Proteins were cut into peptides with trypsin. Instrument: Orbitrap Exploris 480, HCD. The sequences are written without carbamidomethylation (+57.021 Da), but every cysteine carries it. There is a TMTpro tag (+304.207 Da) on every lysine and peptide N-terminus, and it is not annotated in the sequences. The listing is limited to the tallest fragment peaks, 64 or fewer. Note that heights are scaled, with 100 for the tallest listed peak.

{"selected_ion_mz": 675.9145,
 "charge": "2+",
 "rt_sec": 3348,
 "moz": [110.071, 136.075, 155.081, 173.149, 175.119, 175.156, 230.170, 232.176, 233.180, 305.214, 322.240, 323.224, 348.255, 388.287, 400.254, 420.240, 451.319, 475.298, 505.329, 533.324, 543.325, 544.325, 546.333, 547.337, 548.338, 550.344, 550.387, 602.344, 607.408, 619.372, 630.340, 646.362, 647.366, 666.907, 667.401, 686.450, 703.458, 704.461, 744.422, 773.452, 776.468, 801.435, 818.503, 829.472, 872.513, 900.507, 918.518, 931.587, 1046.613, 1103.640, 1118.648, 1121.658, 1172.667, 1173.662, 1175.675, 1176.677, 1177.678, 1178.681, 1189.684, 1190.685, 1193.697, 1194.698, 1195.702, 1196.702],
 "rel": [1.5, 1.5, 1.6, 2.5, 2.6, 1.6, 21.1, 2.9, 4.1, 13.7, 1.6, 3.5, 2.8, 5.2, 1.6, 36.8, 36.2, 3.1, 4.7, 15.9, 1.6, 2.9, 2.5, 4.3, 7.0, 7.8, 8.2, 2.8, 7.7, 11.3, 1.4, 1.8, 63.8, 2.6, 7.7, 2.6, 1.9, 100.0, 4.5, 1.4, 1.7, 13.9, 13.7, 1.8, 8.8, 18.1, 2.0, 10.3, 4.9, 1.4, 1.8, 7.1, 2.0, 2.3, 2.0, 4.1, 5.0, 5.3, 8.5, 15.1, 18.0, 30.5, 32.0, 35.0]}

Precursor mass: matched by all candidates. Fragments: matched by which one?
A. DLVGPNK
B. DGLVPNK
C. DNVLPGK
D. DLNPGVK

Answer D: DLNPGVK. Matched b and y ions: 6 for A, 4 for B, 4 for C and 12 for D.

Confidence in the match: 0.99
Peak annotations:
- 155.081: int. PG
- 305.214: intact tag
- 420.240: b1
- 451.319: y1
- 505.329: a2
- 533.324: b2
- 550.387: y2
- 607.408: y3
- 619.372: a3
- 630.340: b3-NH3
- 647.366: b3
- 666.907: parent-H2O++
- 667.401: parent-NH3++
- 686.450: y4-H2O
- 704.461: y4
- 744.422: b4
- 801.435: b5
- 818.503: y5
- 872.513: a6
- 900.507: b6
- 931.587: y6